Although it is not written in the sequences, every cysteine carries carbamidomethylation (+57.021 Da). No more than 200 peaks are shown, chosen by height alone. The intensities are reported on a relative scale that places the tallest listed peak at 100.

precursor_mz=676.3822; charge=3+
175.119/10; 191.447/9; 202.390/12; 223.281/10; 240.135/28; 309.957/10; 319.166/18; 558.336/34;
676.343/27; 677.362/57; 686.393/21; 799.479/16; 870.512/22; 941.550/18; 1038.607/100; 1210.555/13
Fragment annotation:
mz,ion
175.119,y1
558.336,y5
686.393,y6
799.479,y7
870.512,y8
941.550,y9
1038.607,y10
240.135,internal-PAA
Candidate sequences:
#1 TSIM(ox)SAVGLLPAALQGINVR [90%]
Formula: C88H155N25O27S
Monoisotopic mass: 2026.1245 Da
Bonds covered: 7 of 19
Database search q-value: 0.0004
Observed mass: 2026.125 Da
Order not fixed by the main ion series: T1-L10, G16-V19

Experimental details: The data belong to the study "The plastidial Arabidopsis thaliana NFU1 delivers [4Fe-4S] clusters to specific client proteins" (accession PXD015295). Organism of origin: Arabidopsis thaliana. Anti-GFP co-immunoprecipitation from 14-day-old Arabidopsis seedlings; LC-MS/MS on a Q Exactive Plus with HCD fragmentation. Conditions of this sample: material: seedlings; time: 14 days; extract: anti-GFP co-immunoprecipitate. The peptides come from proteins digested with trypsin. Fragment peaks have been charge-reduced to 1+ wherever their charge could be determined.